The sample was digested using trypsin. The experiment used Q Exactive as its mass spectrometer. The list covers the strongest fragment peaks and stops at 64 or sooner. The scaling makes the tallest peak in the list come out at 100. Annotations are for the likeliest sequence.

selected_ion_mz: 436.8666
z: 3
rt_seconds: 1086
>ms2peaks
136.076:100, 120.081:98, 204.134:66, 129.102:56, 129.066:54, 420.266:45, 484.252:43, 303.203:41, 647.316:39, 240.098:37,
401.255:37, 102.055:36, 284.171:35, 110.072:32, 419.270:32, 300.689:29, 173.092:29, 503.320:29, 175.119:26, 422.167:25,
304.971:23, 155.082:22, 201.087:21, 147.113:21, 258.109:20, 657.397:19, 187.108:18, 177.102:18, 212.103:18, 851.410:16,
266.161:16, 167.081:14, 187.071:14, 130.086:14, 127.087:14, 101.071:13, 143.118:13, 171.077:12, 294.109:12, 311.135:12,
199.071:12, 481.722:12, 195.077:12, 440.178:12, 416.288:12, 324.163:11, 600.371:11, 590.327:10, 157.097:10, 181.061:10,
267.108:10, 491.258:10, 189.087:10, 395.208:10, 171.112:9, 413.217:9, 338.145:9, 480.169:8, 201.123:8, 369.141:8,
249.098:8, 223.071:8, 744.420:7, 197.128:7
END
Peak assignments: y1 at 147.11, y2 at 284.17, y3 at 413.22, y4 at 484.25, y5 at 647.32, y5^2 at 324.16, y7 at 851.41, b2 at 258.11, y1-18 at 129.10, y1-17 at 130.09, y2-18 at 266.16, y3-18 at 395.21, y8-18^2 at 481.72, b2-18 at 240.10, b3-18 at 311.14, b4-18 at 440.18, a1 at 102.06, internal-AEH at 338.15, immonium Q at 101.07, immonium H at 110.07, immonium F at 120.08, immonium Y at 136.08
ID: EQAEGFYAEHK (confidence 0.99)
Molecular formula: C58H81N15O20
Precursor mass error: -0.2 ppm
Precursor neutral mass: 1307.578 Da
Order not fixed by the main ion series: E1-Q2, A3-E4, G5-F6